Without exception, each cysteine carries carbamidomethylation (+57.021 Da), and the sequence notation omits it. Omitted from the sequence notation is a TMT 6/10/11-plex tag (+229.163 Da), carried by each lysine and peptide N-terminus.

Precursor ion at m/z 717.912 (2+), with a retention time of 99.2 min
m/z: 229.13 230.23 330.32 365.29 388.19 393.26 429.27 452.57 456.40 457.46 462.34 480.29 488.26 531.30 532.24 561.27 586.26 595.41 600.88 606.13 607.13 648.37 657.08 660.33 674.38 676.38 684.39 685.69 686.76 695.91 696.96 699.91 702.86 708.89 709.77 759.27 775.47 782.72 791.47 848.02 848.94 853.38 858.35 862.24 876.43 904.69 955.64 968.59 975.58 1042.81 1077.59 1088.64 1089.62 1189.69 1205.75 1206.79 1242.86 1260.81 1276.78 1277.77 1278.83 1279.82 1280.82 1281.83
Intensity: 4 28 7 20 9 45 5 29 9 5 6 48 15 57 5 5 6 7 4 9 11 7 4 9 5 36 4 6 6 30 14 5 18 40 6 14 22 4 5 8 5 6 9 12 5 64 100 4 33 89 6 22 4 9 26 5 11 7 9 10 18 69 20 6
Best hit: YSPVVEAITAR
Conf.: very high, 99%
Modified residues: only the fixed ones
Elemental formula: C62[13C]4H108N15[15N]O19
Share of listed intensity explained: 57%
Bonds covered: 9 of 10
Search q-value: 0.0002
Peak annotations:
531.30	y5
660.33	y6
955.64	y9
1042.81	y10
393.26	b1
480.29	b2
676.38	b4
775.47	b5
904.69	b6
975.58	b7
1088.64	b8
1189.69	b9
1260.81	b10
229.13	y2-NH3
462.34	b2-H2O
1242.86	b10-H2O
365.29	a1
648.37	a4
876.43	a6
708.89	precursor-H2O++
532.24	y5 13C
1089.62	b8 13C

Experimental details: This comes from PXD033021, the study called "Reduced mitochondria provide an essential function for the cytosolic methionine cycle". Species of origin: Paratrimastix pyriformis. Sample conditions: material: cells; tmt channels: differential centrifugation subcellular fractions (LOPIT). Enzyme used for proteolysis: trypsin. Fragmentation: CID; instrument: Orbitrap Fusion. The fragment scans are low resolution (about ±0.5 m/z).